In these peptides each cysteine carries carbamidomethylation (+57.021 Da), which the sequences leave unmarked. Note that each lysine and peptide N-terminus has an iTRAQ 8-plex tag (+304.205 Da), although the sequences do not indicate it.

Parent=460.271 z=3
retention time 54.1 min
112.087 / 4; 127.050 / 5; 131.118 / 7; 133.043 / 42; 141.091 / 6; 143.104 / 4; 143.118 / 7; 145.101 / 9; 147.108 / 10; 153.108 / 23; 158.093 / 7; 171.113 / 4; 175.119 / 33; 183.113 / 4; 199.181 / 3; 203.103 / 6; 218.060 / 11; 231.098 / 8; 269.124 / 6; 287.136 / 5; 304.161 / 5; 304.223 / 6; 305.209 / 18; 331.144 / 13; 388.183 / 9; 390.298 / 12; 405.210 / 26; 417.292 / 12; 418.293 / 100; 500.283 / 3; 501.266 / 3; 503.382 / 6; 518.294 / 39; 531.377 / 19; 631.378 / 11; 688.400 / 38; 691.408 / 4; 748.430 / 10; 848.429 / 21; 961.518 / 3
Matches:
* LLCGLLTER | firm, 99%
Bond coverage: 8 of 8 | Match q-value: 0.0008 | Residues the ladder does not order: none
Assigned peaks: 112.087 imm R-NH3, 133.043 imm C(cam), 143.118 internal GL-CO, 158.093 y1-NH3+, 171.113 internal GL, 175.119 y1+, 203.103 internal TE-CO, 218.060 internal CG, 231.098 internal TE, 287.136 y2-NH3+, 304.161 y2+, 331.144 internal LCG, 388.183 y3-NH3+, 390.298 a1+, 405.210 y3+, 418.293 b1+, 500.283 y4-H2O+, 501.266 y4-NH3+, 503.382 a2+, 518.294 y4+, 531.377 b2+, 631.378 y5+, 688.400 y6+, 691.408 b3+, 748.430 b4+, 848.429 y7+, 961.518 y8+

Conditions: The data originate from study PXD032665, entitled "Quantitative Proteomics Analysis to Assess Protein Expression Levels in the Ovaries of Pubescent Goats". The sample was sourced from Capra hircus. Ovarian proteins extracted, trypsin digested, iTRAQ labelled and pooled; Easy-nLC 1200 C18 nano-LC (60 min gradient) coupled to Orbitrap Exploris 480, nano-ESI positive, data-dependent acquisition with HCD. Conditions of this sample: strain: Anhui white goat; material: ovary; itraq mix: prepubertal and pubertal ovaries. Digested with trypsin.